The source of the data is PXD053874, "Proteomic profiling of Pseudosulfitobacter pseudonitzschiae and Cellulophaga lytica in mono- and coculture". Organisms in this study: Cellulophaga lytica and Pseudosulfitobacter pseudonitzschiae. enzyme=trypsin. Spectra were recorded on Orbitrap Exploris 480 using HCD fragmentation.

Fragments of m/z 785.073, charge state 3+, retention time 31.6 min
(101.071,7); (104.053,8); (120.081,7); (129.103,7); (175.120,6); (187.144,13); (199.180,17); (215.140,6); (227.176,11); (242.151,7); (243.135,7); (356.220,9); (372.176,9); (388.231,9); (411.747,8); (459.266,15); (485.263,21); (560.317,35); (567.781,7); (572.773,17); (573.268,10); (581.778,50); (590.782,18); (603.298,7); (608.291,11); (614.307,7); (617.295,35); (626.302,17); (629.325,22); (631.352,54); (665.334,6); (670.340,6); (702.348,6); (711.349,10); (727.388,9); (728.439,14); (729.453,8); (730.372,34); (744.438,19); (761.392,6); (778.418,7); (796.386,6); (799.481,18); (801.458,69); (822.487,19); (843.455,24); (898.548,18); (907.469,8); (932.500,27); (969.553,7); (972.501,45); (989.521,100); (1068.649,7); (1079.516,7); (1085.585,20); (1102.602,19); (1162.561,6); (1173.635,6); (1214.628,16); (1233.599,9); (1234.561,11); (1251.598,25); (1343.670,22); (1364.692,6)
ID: QITHGQLEDGTAIGMGLATAVNR
Est. probability: 0.99
Other contenders: none found
Formula: C98H165N31O34S
Calculated monoisotopic mass: 2352.1856 Da
Intensity explained: 68%
Bonds covered: 16 of 22
Protein: von Willebrand factor type A (Celly_1142, F0RFM2)
Measured neutral mass: 2352.197 Da
Stretches of unproven order: Q1-I2, T3-Q6, D9-G10, V21-N22
Explained peaks:
175.120 y1
388.231 y3
459.266 y4
560.317 y5
631.352 y6
744.438 y7
801.458 y8
932.500 y9
989.521 y10
1102.602 y11
1173.635 y12
242.151 b2
665.334 b6
778.418 b7
907.469 b8
1079.516 b10
590.782 b11++
1251.598 b12
626.302 b12++
1364.692 b13
711.349 b14++
972.501 y10-NH3
1085.585 y11-NH3
629.325 y13-NH3++
761.392 b7-NH3
1162.561 b11-H2O
581.778 b11-H2O++
1233.599 b12-H2O
1234.561 b12-NH3
617.295 b12-H2O++
702.348 b14-H2O++
796.386 b16-H2O++
101.071 a1
187.144 int. IT-CO
215.140 int. IT
243.135 int. LE
104.053 M immonium
Probably mixed in: IIEEIEITPEEVR, charge 2, m/z 785.42; its peaks: b2 227.176, b3 356.220, b4 485.263, b6 727.388, y6 730.372, y7 843.455, y10 1214.628, y11 1343.670